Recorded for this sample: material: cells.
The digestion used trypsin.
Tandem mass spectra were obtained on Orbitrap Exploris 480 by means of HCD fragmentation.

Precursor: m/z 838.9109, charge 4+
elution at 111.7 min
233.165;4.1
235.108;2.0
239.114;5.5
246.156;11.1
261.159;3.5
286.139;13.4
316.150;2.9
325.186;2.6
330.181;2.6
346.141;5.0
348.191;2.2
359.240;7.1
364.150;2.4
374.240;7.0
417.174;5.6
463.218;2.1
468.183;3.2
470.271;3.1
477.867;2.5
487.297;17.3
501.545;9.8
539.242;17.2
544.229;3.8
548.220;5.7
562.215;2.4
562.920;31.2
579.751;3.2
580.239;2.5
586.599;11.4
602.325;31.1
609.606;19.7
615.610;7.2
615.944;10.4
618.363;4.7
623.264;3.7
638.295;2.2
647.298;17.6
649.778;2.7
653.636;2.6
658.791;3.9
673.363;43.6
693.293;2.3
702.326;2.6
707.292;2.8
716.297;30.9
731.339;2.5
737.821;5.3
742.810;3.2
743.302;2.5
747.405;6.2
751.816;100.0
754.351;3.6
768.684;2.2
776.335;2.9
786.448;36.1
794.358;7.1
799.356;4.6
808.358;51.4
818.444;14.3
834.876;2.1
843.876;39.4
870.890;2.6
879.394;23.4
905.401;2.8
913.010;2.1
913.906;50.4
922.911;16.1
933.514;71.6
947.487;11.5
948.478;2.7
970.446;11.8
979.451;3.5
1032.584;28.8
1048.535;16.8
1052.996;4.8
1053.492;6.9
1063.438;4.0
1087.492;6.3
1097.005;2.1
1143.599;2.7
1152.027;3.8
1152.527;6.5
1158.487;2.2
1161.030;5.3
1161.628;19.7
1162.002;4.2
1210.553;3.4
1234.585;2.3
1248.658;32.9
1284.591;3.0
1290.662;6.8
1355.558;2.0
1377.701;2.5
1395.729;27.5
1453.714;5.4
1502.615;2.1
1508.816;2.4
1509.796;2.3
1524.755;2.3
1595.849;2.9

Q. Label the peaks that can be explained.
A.
246.156 → y2 +AR
359.240 → y3 +L
487.297 → y4 +Q
602.325 → y5 +D
673.363 → y6 +A
786.448 → y7 +I
933.514 → y8 +F
1032.584 → y9 +V
1161.628 → y10 +E
1248.658 → y11 +S
1395.729 → y12 +F
1508.816 → y13 +L
1595.849 → y14 +S
239.114 → b2 +TH
468.183 → b4 +DN
693.293 → b6 +PQ
544.229 → b10++
1158.487 → b11 +A
579.751 → b11++
623.264 → b12++ +S
658.791 → b13++ +A
716.297 → b14++ +D
477.867 → b14+++
1502.615 → b15 +A
751.816 → b15++
501.545 → b15+++
808.358 → b16++ +L
539.242 → b16+++
843.876 → b17++ +A
562.920 → b17+++
879.394 → b18++ +A
586.599 → b18+++
922.911 → b19++ +S
615.610 → b19+++
979.451 → b20++ +L
1052.996 → b21++ +F
702.326 → b21+++
731.339 → b22+++ +S
1161.030 → b23++ +E
1210.553 → b24++ +V
470.271 → y4-NH3
1377.701 → y12-H2O
649.778 → b13-H2O++
707.292 → b14-H2O++
742.810 → b15-H2O++
743.302 → b15-NH3++
799.356 → b16-H2O++
834.876 → b17-H2O++
870.890 → b18-NH3++
913.906 → b19-H2O++
970.446 → b20-H2O++
1087.492 → b22-H2O++
1152.027 → b23-H2O++
233.165 → int(LF-CO)
235.108 → int(FS)
261.159 → int(LF)
316.150 → int(SEV)
330.181 → int(SLF-H2O)
346.141 → int(FSE-H2O)
348.191 → int(SLF)
364.150 → int(FSE)
463.218 → int(FSEV)
615.944 → b19+++ isotope
1053.492 → b21++ isotope
1152.527 → b23-H2O++ isotope

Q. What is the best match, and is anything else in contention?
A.
1. THDNPQGHAEASADALAASLFSEVFIADQLAR, 0.99
Likely co-fragmented peptide: DAVMMVESEAYELTEAEMLGAVK, charge 3, m/z 839.39; its peaks: b3 286.139, y4 374.240, b5 548.220, y6 618.363, y7 747.405, b7 776.335, y8 818.444, y9 947.487, y10 1048.535, b10 1063.438, y12 1290.662, y13 1453.714, y14 1524.755